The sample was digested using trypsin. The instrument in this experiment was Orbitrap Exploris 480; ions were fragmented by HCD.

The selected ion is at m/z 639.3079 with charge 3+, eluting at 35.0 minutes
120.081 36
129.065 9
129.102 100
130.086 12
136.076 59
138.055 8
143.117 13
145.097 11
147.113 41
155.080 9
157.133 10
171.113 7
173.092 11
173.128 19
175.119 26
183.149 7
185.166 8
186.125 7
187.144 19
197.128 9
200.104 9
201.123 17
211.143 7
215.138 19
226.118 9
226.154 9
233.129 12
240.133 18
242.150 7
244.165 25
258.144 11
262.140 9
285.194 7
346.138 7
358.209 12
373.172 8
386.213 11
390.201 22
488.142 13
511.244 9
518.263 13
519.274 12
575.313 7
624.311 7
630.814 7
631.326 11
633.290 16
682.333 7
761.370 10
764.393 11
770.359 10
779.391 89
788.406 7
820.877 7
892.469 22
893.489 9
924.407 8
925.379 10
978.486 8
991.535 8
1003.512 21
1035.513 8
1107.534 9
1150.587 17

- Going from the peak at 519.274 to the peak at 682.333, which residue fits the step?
  The gap comes to 163.059. The residue that fits is tyrosine (Y), residue mass 163.063.

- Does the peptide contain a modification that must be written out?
  Yes, the peptide carries oxidation on M5.

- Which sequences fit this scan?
  - GSIQM[Oxidation]NDYVIPYKEDK [confident]

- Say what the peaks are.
  y1: 147.113
y2: 262.140
y4: 519.274
y5: 682.333
y6: 779.391
y6^2: 390.201
y7: 892.469
y8: 991.535
b3: 258.144
b8: 925.379
y1-18: 129.102
y1-17: 130.086
y3-18: 373.172
y6-18: 761.370
y13-18^2: 820.877
b3-18: 240.133
internal PYKE: 518.263
internal PYKED: 633.290
Y immonium: 136.076